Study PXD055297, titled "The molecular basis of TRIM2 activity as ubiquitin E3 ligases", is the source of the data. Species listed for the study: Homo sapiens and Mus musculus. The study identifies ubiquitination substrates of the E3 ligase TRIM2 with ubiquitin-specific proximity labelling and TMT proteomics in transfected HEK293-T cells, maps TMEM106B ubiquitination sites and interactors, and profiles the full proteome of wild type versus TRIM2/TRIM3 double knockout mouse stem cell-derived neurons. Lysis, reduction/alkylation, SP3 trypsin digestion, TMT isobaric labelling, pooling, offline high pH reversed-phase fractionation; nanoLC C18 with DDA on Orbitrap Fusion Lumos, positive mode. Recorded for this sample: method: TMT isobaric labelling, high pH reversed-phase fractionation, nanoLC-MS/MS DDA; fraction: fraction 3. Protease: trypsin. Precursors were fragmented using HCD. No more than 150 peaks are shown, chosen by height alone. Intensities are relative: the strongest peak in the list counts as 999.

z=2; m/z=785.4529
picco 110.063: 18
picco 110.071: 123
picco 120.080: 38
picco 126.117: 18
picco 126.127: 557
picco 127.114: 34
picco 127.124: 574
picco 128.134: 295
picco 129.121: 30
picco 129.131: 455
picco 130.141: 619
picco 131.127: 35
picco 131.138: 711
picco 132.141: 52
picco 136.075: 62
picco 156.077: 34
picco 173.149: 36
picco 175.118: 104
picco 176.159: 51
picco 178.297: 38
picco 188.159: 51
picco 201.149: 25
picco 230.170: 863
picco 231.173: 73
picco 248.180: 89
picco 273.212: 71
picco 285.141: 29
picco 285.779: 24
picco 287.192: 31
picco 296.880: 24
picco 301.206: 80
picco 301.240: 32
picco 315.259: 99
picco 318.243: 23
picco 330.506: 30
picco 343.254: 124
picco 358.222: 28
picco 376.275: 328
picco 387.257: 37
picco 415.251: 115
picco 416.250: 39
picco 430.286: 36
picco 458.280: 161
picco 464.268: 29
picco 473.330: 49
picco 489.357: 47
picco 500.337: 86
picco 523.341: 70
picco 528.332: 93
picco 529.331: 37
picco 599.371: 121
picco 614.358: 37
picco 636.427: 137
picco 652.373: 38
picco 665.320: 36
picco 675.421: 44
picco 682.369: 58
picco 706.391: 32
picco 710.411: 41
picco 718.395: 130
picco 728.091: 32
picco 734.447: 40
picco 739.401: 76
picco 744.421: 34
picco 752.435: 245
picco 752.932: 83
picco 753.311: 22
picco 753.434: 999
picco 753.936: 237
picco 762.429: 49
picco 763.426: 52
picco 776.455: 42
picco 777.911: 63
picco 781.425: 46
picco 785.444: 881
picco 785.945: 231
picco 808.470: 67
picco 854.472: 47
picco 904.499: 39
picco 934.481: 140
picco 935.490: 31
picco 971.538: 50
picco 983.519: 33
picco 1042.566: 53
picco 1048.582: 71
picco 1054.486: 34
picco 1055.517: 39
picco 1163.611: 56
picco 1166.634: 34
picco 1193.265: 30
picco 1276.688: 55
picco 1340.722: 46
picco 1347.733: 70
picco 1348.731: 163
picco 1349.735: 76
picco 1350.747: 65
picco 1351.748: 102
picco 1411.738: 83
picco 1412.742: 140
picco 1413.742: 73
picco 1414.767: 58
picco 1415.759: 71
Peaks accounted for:
* 120.08 = imm(F)
* 126.12 = reporter ion
* 126.13 = reporter ion
* 127.12 = reporter ion
* 128.13 = reporter ion
* 129.13 = reporter ion
* 130.14 = reporter ion
* 131.14 = reporter ion
* 132.14 = reporter ion isotope
* 136.08 = imm(Y)
* 230.17 = tag ion
* 231.17 = tag ion isotope
* 273.21 = a1
* 301.21 = b1
* 376.28 = y1
* 387.26 = a2
* 415.25 = b2
* 416.25 = b2 isotope
* 489.36 = y2
* 500.34 = a3
* 528.33 = b3
* 529.33 = b3 isotope
* 599.37 = b4
* 636.43 = y3
* 744.42 = b5-H2O
* 762.43 = b5
* 776.46 = prec-H2O 2+
* 808.47 = y5
* 934.48 = b7
* 935.49 = b7 isotope
* 971.54 = y6
* 1042.57 = y7
Best hit: [TMT6plex]-ANLAYGDFIK[TMT6plex] (confidence 0.99)
Molecular formula: C68[13C]8H118N14[15N]2O19
Theoretical neutral mass: 1568.8968 Da
Mass error: -3.6 ppm
Explained intensity: 49%
Backbone bonds with an ion: 8 of 9
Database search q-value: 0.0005
Stretches of unproven order: G6-D7